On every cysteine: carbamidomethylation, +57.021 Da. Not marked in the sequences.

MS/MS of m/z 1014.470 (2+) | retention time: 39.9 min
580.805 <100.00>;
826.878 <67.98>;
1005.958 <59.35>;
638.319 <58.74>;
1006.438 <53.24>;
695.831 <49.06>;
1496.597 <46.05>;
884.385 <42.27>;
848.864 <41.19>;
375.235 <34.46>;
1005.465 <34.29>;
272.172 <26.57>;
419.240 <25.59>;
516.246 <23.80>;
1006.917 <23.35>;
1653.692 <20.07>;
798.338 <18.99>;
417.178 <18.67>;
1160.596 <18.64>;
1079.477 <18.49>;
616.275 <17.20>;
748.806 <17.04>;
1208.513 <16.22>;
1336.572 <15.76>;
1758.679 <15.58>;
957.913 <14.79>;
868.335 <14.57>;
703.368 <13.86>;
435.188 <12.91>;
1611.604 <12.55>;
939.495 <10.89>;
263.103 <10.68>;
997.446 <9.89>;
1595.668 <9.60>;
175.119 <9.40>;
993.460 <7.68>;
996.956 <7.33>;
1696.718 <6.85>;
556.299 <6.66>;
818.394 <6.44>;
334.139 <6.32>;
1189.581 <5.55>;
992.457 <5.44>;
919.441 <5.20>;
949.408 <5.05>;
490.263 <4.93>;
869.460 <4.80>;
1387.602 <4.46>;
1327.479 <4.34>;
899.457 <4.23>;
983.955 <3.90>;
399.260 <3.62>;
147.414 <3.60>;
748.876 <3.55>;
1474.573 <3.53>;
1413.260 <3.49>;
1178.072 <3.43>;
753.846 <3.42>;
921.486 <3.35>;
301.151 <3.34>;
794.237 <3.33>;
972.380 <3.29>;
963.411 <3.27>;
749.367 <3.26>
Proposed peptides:
1. IFDFDDDGTLNREDLSR, probability 0.99
Mods: none
Molecular formula: C86H130N24O33
Calculated mass: 2026.9232 Da
Matched intensity: 49%
Cleavages seen: 9 of 16
Observed mass: 2026.925 Da
Order taken from the database: F4-D5, G8-E13, L15-S16
Ions assigned:
* 175.119 = y1
* 263.103 = int FD
* 375.235 = y3
* 490.263 = y4
* 580.805 = y10^2
* 638.319 = y11^2
* 695.831 = y12^2
* 826.878 = y14^2
* 868.335 = b7
* 884.385 = y15^2
* 949.408 = y16-17^2
* 957.913 = y16^2
* 1005.465 = precursor-18^2
* 1005.958 = precursor-17^2
* 1160.596 = y10
* 1653.692 = b14

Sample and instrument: Recorded for this sample: run type: standard. Fragmentation: HCD. Source: synthetic peptides.